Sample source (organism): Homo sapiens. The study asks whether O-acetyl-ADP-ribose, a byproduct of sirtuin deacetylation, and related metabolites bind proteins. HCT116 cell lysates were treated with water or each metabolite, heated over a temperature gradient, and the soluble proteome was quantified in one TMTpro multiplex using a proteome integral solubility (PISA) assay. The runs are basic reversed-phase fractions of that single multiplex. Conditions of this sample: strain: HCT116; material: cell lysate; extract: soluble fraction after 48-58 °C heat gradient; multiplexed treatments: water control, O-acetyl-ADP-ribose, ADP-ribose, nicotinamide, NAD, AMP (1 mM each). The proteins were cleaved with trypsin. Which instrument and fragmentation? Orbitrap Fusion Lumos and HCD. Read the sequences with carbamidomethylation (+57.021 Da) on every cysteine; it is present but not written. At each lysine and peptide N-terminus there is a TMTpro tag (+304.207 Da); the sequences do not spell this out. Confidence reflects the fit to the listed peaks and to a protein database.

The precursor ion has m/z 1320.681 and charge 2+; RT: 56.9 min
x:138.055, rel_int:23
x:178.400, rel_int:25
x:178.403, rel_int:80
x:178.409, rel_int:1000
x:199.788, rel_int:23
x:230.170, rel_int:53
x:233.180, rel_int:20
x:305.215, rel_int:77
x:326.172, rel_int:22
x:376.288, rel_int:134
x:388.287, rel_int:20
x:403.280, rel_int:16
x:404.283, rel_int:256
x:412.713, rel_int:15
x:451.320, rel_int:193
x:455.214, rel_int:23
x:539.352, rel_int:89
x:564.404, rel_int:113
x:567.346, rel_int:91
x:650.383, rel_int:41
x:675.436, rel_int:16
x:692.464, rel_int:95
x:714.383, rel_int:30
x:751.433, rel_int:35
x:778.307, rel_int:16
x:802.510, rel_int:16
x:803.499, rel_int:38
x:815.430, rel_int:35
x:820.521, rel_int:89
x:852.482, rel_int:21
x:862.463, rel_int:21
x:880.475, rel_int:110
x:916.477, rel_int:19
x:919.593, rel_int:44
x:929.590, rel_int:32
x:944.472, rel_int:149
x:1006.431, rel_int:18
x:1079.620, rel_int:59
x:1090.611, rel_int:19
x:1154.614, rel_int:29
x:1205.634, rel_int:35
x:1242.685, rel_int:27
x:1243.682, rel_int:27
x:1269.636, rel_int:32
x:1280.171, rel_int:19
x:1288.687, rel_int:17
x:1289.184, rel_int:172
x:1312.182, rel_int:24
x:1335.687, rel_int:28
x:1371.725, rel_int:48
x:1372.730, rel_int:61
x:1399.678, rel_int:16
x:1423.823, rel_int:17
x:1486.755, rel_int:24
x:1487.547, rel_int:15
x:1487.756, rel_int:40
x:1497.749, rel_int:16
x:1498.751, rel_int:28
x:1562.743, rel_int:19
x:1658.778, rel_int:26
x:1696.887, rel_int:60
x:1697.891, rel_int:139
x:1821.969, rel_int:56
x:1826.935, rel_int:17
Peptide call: VYM[Oxidation]TEPIDEYCVQQLK, 99%
Modified residues: oxidation on M3; Formula: C105[13C]14H188N22[15N]4O36S2; Backbone bonds with an ion: 14 of 15; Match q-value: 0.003; Cleavage: one end was not made by the enzyme; Residues the ladder does not order: P6-I7
Fragment assignments:
x:138.055, rel_int:23, annotation:unknown
x:178.400, rel_int:25, annotation:unknown
x:178.403, rel_int:80, annotation:unknown
x:178.409, rel_int:1000, annotation:unknown
x:199.788, rel_int:23, annotation:unknown
x:230.170, rel_int:53, annotation:unknown
x:233.180, rel_int:20, annotation:unknown
x:305.215, rel_int:77, annotation:tag ion
x:326.172, rel_int:22, annotation:internal PID
x:376.288, rel_int:134, annotation:a1
x:388.287, rel_int:20, annotation:unknown
x:403.280, rel_int:16, annotation:unknown
x:404.283, rel_int:256, annotation:b1
x:412.713, rel_int:15, annotation:unknown
x:451.320, rel_int:193, annotation:y1
x:455.214, rel_int:23, annotation:internal EPID
x:539.352, rel_int:89, annotation:a2
x:564.404, rel_int:113, annotation:y2
x:567.346, rel_int:91, annotation:b2
x:650.383, rel_int:41, annotation:b3-CH4SO
x:675.436, rel_int:16, annotation:y3-NH3
x:692.464, rel_int:95, annotation:y3
x:714.383, rel_int:30, annotation:b3
x:751.433, rel_int:35, annotation:b4-CH4SO
x:778.307, rel_int:16, annotation:internal PIDEYC
x:802.510, rel_int:16, annotation:y4-H2O
x:803.499, rel_int:38, annotation:y4-NH3
x:815.430, rel_int:35, annotation:b4
x:820.521, rel_int:89, annotation:y4
x:852.482, rel_int:21, annotation:unknown
x:862.463, rel_int:21, annotation:unknown
x:880.475, rel_int:110, annotation:b5-CH4SO
x:916.477, rel_int:19, annotation:a5
x:919.593, rel_int:44, annotation:y5
x:929.590, rel_int:32, annotation:unknown
x:944.472, rel_int:149, annotation:b5
x:1006.431, rel_int:18, annotation:unknown
x:1079.620, rel_int:59, annotation:y6
x:1090.611, rel_int:19, annotation:b7-CH4SO
x:1154.614, rel_int:29, annotation:b7
x:1205.634, rel_int:35, annotation:b8-CH4SO
x:1242.685, rel_int:27, annotation:y7
x:1243.682, rel_int:27, annotation:y7 13C
x:1269.636, rel_int:32, annotation:b8
x:1280.171, rel_int:19, annotation:unknown
x:1288.687, rel_int:17, annotation:parent-CH4SO(2+)
x:1289.184, rel_int:172, annotation:unknown
x:1312.182, rel_int:24, annotation:unknown
x:1335.687, rel_int:28, annotation:unknown
x:1371.725, rel_int:48, annotation:y8
x:1372.730, rel_int:61, annotation:y8 13C
x:1399.678, rel_int:16, annotation:unknown
x:1423.823, rel_int:17, annotation:unknown
x:1486.755, rel_int:24, annotation:y9
x:1487.547, rel_int:15, annotation:unknown
x:1487.756, rel_int:40, annotation:y9 13C
x:1497.749, rel_int:16, annotation:b10-CH4SO
x:1498.751, rel_int:28, annotation:b10-CH4SO 13C
x:1562.743, rel_int:19, annotation:unknown
x:1658.778, rel_int:26, annotation:unknown
x:1696.887, rel_int:60, annotation:y11
x:1697.891, rel_int:139, annotation:unknown
x:1821.969, rel_int:56, annotation:unknown
x:1826.935, rel_int:17, annotation:unknown